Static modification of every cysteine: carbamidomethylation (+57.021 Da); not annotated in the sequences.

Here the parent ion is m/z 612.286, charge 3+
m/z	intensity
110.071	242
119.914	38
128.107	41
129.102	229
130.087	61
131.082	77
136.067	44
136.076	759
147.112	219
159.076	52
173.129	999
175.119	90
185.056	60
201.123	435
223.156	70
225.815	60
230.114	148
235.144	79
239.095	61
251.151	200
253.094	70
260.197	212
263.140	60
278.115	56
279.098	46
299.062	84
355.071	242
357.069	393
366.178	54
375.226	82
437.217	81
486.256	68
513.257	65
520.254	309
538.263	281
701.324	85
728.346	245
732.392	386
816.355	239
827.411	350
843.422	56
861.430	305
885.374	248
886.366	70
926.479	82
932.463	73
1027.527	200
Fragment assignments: 147.112 y1 | 260.197 y2 | 375.226 y3 | 732.392 y6 | 861.430 y7 | 932.463 y8 | 251.151 b2 | 366.178 b3 | 437.217 b4 | 538.263 b5 | 701.324 b6 | 816.355 b7 | 129.102 y1-H2O | 130.087 y1-NH3 | 486.256 y4-NH3 | 843.422 y7-H2O | 520.254 b5-H2O | 885.374 b8-H2O | 223.156 a2 | 131.082 int SA-CO | 159.076 int SA | 230.114 int TQ | 279.098 int YD | 110.071 imm H | 136.076 imm Y
Call: HLDATYDSAETQQDIK (confident)
Monoisotopic mass: 1833.8381 Da; Matched intensity: 54%; Cleavages seen: 12 of 15; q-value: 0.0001; Source protein: Probable bifunctional methylthioribulose-1-phosphate dehydratase/enolase-phosphatase E1 (LOC101257584, A0A3Q7HGY9); Taxon: Solanum lycopersicum; Observed mass: 1833.836 Da; Order not fixed by the main ion series: H1-L2, T11-Q13

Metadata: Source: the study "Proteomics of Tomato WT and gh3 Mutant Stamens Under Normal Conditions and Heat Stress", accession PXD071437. This sample is of Solanum lycopersicum origin. Sample conditions: strain: Micro-Tom; material: stamens from 10 mm floral buds. enzyme=trypsin. Recorded on Q Exactive.